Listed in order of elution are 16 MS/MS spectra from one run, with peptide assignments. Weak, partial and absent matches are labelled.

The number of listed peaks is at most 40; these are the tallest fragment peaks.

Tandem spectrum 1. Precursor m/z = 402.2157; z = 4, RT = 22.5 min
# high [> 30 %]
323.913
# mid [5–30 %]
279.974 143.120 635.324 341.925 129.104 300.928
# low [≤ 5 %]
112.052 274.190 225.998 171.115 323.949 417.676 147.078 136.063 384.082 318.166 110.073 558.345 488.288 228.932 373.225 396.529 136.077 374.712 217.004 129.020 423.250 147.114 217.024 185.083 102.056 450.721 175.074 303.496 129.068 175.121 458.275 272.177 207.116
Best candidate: no confident match

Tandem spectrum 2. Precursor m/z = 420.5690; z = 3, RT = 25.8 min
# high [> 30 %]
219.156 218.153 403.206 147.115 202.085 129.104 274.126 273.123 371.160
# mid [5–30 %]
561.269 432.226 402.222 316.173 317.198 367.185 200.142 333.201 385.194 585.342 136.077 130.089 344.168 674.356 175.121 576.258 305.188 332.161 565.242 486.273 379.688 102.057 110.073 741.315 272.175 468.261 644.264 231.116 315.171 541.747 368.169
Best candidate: not identified

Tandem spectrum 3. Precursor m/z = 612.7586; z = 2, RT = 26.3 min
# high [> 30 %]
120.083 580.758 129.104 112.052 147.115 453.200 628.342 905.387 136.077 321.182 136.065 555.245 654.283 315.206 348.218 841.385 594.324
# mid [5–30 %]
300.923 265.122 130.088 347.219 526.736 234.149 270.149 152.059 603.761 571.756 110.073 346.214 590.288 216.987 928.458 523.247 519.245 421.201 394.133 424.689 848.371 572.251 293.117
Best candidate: no confident match

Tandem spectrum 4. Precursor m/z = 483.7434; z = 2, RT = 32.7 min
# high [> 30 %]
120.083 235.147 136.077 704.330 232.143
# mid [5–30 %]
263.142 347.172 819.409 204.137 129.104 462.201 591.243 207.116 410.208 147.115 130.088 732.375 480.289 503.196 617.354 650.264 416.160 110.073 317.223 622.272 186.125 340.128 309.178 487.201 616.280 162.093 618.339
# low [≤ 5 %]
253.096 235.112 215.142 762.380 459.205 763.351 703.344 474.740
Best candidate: FSDHYLGK
Probability: 0.98
Calculated monoisotopic mass: 965.4607 Da
Precursor mass error: +12.0 ppm
Bond coverage: 7 of 7
Source protein: UvrABC system protein A (uvrA, A0AB35FXW6)
Peak assignments: 110.073 (H immonium); 120.083 (F immonium); 129.104 (y1-H2O); 130.088 (y1-NH3); 136.077 (Y immonium); 147.115 (y1); 186.125 (y2-H2O); 204.137 (y2); 207.116 (a2); 235.112 (b2); 253.096 (internal DH); 309.178 (y5^2); 317.223 (y3); 340.128 (internal SDH); 410.208 (y7^2); 416.160 (internal DHY); 459.205 (a4); 474.740 (p-H2O^2); 480.289 (y4); 487.201 (b4); 503.196 (internal SDHY); 617.354 (y5); 622.272 (a5); 650.264 (b5); 732.375 (y6); 763.351 (b6); 819.409 (y7)

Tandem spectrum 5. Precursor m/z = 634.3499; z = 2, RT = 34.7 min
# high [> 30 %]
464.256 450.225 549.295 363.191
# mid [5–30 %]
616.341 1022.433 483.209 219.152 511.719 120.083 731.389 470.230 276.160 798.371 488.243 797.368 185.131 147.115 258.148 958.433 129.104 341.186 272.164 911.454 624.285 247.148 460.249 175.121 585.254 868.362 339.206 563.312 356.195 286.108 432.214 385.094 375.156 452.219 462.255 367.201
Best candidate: unidentified

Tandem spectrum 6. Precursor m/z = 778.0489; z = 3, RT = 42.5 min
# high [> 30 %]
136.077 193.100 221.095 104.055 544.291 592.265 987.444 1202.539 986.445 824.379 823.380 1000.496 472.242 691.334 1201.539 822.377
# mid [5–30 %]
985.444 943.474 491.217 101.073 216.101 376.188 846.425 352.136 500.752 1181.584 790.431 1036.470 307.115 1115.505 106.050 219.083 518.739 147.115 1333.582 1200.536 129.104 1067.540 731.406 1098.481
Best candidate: none found

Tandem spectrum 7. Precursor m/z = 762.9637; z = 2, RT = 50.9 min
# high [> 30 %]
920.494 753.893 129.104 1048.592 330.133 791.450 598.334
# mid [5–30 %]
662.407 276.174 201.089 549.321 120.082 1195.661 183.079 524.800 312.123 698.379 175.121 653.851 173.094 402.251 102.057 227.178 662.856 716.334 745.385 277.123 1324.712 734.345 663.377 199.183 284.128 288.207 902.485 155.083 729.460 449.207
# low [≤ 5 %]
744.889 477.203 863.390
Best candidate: IIVLDNQPTGTIIK
Probability: 0.40
Other possibilities: anything else - 0.60
Peak assignments: 129.104 (y1-H2O); 199.183 (a2); 227.178 (b2); 729.460 (y7)

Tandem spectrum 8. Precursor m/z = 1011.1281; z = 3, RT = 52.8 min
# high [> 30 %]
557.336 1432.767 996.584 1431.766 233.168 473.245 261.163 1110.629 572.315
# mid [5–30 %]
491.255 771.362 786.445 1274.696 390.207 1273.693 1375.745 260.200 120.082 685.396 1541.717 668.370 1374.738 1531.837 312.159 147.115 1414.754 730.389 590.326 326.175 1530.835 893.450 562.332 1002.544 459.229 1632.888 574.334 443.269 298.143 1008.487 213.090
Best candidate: not identified

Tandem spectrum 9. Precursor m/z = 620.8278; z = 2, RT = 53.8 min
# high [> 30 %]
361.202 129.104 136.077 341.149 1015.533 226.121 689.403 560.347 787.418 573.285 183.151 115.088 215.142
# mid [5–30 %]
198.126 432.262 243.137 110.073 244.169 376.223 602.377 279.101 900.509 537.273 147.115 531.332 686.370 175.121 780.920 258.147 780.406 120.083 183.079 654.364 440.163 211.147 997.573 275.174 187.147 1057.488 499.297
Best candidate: (pyro)-QASAIRYFSSK
Probability: 0.45
Other possibilities: anything else - 0.55
Peak assignments: 120.083 (F immonium); 129.104 (y1-H2O); 136.077 (Y immonium); 147.115 (y1); 183.079 (b2); 341.149 (b4); 787.418 (y6); 900.509 (y7)

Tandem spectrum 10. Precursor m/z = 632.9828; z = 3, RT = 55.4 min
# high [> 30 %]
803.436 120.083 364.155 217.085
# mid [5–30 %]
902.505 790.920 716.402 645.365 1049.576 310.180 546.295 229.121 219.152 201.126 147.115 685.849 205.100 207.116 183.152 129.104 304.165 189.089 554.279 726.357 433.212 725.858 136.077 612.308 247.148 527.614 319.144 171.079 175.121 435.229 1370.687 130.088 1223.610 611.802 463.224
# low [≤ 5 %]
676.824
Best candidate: not identified

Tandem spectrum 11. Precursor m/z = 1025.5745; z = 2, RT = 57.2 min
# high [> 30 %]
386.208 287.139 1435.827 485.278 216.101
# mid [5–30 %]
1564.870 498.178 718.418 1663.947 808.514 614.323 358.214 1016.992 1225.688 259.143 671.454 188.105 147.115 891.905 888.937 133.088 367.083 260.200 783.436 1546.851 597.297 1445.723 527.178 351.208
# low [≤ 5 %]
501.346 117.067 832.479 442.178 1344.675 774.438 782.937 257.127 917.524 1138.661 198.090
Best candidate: not identified

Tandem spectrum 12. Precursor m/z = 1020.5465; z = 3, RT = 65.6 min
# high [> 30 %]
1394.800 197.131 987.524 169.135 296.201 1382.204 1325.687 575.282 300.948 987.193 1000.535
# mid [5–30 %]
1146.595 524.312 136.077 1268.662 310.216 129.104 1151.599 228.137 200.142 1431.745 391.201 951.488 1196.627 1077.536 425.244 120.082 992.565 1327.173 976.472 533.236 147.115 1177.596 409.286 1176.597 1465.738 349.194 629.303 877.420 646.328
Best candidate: no peptide assigned

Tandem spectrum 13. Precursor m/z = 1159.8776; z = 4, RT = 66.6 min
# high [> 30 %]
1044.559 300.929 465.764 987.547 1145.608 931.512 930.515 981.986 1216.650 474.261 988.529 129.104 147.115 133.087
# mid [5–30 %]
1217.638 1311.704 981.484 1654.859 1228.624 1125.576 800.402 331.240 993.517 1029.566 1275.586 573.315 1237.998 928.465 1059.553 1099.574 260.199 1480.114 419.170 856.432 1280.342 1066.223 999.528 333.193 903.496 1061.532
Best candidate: unknown

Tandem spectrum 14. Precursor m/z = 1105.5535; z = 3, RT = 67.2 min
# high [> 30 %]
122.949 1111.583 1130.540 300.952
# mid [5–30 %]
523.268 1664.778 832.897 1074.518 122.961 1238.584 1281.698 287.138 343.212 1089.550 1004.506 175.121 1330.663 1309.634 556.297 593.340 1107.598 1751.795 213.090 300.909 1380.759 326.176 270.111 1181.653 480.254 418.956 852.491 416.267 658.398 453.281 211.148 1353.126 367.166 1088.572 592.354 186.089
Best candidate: no reliable match

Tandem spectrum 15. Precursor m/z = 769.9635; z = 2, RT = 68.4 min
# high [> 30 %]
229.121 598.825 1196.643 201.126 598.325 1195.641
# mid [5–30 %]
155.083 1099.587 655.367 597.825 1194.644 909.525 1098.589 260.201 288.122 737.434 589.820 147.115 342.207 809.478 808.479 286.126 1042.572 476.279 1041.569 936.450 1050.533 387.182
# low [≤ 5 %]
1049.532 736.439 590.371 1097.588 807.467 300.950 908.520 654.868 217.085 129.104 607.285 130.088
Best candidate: none found

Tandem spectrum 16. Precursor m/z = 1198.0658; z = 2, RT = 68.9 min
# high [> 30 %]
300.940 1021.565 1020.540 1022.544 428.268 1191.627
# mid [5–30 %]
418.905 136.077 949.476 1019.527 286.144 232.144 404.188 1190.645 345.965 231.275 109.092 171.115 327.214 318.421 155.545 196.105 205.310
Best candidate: unassigned

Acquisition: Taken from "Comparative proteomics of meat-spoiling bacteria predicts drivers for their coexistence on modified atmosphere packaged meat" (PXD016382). Recorded for this sample: material: bacterial cells; medium: meat simulation medium; time: exponential growth phase. The proteins had been digested by trypsin. Fragmentation was carried out by HCD, with Q Exactive HF-X as the instrument.